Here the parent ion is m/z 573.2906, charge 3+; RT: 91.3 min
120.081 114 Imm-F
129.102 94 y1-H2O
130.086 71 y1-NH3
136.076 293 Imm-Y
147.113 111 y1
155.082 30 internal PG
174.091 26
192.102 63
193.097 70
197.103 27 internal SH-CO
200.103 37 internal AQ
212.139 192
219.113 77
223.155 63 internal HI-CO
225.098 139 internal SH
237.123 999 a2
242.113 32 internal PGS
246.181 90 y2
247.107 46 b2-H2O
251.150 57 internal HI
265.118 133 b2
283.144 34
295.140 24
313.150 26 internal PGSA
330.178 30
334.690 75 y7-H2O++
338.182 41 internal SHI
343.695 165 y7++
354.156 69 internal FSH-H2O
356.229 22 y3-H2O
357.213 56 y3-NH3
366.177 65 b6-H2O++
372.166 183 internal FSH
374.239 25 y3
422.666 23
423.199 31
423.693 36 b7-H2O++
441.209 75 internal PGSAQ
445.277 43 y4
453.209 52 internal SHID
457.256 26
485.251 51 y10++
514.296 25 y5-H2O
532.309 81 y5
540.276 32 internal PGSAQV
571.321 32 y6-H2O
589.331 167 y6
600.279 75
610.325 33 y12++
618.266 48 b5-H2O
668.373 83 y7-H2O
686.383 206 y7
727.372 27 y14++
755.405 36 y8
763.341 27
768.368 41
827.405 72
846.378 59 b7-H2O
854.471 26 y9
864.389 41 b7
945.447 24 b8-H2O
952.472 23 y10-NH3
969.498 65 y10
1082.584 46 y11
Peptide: TYFSHIDVS[-18.0106]PGSAQVK
ID confidence: more likely than not, 75%
Not ruled out: TYFSHID[-18.0106]VSPGSAQVK (less likely, 15%)
The site of the modification is ambiguous.
Observed mass: 1716.850 Da

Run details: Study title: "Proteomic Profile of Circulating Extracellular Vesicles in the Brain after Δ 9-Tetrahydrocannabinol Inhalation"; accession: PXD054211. Biological source: Rattus norvegicus. The sample: strain: Wistar; material: cerebrospinal fluid extracellular vesicles; extract: size-exclusion EV isolation, RIPA lysis, tryptic digest. Enzymatic digestion was performed using trypsin. Spectra were acquired on Q Exactive HF-X.